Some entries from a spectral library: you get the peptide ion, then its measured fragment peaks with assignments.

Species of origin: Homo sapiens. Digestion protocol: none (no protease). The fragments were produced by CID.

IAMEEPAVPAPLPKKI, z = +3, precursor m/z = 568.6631
169.73 14
183.92 11
185.12 27
198.95 12
229.42 13
234.49 14
245.95 13
261.09 21 internal ME
268.16 46 internal PAV
271.15 42
312.82 14
348.24 27 y6^2
351.21 12
367.08 23
368.08 44
372.18 22
390.13 40 internal MEE
423.25 13
432.29 180 y8^2
440.75 18
445.21 41 b4
446.22 14
459.24 13
461.17 35 internal AMEE
461.47 13
469.73 33
481.82 45 y9^2
483.29 13
485.34 38 y4
501.25 26
507.29 304 y14^3
510.25 36
526.27 34
527.28 40
530.97 46 y15^3
546.27 28
559.79 38
563.32 14
582.11 14
621.38 101 y12-H2O^2
630.39 175 y12^2
685.90 45 y13-H2O^2
686.40 47 y13-H2O^2 13C
694.91 258 y13^2
696.48 39
704.19 15
742.34 45 b7
755.21 13
760.43 999 y14^2
795.95 249 y15^2
796.45 277 y15^2 13C
809.33 14
841.41 72 b8
863.57 178 y8
972.59 14
1131.66 14
1355.36 22
Estimated confidence: 0.99

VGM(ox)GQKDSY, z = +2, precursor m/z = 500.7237
127.56 106
135.15 110
137.04 107
176.86 116
177.07 114
186.64 113
187.20 117
189.75 116
191.19 99
192.97 108
204.46 140
204.48 210
215.39 127
227.98 114
232.01 119
267.74 124
269.11 301 y2
290.81 129
319.70 120
334.46 132
363.20 130
390.68 122 y7-CH4SO^2
392.72 133
394.24 731
396.19 189
401.18 205 b8-H2O^2
410.19 322 b8^2
414.75 150
422.68 577 y7^2
442.28 155
451.19 208 y8^2
459.72 141
460.22 240
468.72 653 precursor-CH4SO^2
472.28 146
477.72 318
482.43 149
484.77 132
487.34 143
489.84 146
491.72 882 precursor-H2O^2
493.05 224
493.24 211
494.26 258
512.23 227 y4
547.31 205
616.36 150
617.30 137 b6
617.83 244
618.33 259
638.75 143
649.37 190
661.34 132
670.89 157
684.90 999
697.32 724 y6
720.00 136
732.33 219 b7
787.46 269
788.98 151
819.36 340 b8
901.37 254 y8
Estimated confidence: 0.99